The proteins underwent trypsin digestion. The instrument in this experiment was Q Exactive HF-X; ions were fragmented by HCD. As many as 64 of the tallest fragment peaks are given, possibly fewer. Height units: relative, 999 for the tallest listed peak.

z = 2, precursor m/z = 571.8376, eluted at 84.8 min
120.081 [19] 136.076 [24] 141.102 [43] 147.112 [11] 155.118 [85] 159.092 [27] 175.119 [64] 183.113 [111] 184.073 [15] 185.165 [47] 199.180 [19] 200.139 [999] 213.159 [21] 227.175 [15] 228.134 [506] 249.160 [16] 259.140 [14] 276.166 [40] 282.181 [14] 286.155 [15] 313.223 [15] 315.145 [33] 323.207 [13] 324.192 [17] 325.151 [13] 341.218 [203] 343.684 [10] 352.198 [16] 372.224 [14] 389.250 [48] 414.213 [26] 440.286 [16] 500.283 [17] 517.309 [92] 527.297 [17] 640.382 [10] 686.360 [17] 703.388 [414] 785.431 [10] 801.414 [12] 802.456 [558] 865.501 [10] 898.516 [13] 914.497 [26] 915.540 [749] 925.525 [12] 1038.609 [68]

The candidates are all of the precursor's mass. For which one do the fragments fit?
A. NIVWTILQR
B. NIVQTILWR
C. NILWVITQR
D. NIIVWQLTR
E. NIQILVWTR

The answer is D.

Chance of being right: 0.99
Labelled peaks: {"imm W": 159.09, "y1": 175.12, "internal IV-CO": 185.17, "internal II-CO": 199.18, "a2": 200.14, "internal IV": 213.16, "internal II": 227.18, "b2": 228.13, "y2-NH3": 259.14, "y2": 276.17, "internal VW": 286.16, "a3": 313.22, "internal WQ": 315.15, "b3-H2O": 323.21, "b3-NH3": 324.19, "b3": 341.22, "y5-NH3 2+": 343.68, "y5 2+": 352.20, "y3-NH3": 372.22, "y3": 389.25, "internal VWQ": 414.21, "b4": 440.29, "y4-NH3": 500.28, "y4": 517.31, "internal IVWQ": 527.30, "y5-NH3": 686.36, "y5": 703.39, "y6-NH3": 785.43, "y6": 802.46, "y7-NH3": 898.52, "y7": 915.54}